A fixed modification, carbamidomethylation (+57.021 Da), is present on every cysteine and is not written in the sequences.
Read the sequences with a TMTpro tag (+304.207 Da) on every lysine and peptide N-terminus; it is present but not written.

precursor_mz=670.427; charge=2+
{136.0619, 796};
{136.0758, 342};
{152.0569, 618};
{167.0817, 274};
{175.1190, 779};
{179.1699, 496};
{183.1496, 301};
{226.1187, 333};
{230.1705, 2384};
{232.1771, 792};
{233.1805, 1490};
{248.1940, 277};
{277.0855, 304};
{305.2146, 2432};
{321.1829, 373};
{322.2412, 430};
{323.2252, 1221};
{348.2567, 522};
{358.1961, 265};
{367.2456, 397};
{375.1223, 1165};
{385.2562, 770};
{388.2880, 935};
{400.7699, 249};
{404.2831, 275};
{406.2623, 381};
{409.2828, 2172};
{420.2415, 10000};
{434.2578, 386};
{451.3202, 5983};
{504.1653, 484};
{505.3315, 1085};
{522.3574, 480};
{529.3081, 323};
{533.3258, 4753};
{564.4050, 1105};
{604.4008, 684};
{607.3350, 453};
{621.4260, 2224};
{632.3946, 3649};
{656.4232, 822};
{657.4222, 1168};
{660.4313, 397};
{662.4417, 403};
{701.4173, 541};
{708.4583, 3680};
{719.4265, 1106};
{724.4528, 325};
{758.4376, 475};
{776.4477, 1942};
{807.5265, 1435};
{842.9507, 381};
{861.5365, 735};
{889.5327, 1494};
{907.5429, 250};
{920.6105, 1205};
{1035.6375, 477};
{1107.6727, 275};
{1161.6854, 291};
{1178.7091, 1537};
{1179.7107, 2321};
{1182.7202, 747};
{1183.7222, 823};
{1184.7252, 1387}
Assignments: 451.3202 [y1]; 564.4050 [y2]; 621.4260 [y3]; 708.4583 [y4]; 807.5265 [y5]; 920.6105 [y6]; 420.2415 [b1]; 533.3258 [b2]; 632.3946 [b3]; 719.4265 [b4]; 776.4477 [b5]; 889.5327 [b6]; 701.4173 [b4-H2O]; 758.4376 [b5-H2O]; 505.3315 [a2]; 604.4008 [a3]; 861.5365 [a6]; 305.2146 [whole tag]
ID: DIVSGLK
Est. probability: 99%
Modifications: only the fixed ones; Chemical formula: C48[13C]14H108N10[15N]4O17; Monoisotopic mass: 1338.8368 Da; Cleavages seen: 6 of 6; Protein: Rho GDP-dissociation inhibitor 2 (Arhgdib, Q61599); Precursor neutral mass: 1338.839 Da; Stretches of unproven order: none

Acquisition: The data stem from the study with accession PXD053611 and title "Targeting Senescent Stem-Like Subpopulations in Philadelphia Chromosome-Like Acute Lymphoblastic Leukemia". The biological material was derived from Mus musculus. Experimental condition: run type: fraction series; material: leukemia cells from xenograft; health: CRLF2-rearranged Ph-like B-cell acute lymphoblastic leukemia; treatment: ruxolitinib in vivo; extract: TiO2 phosphopeptide enrichment; mixed channels: ruxolitinib 0, 3, 7, 28, 56 days in two xenograft models; fraction: 5. Proteolysis: trypsin. Fragmentation was carried out by HCD, with Q Exactive HF as the instrument.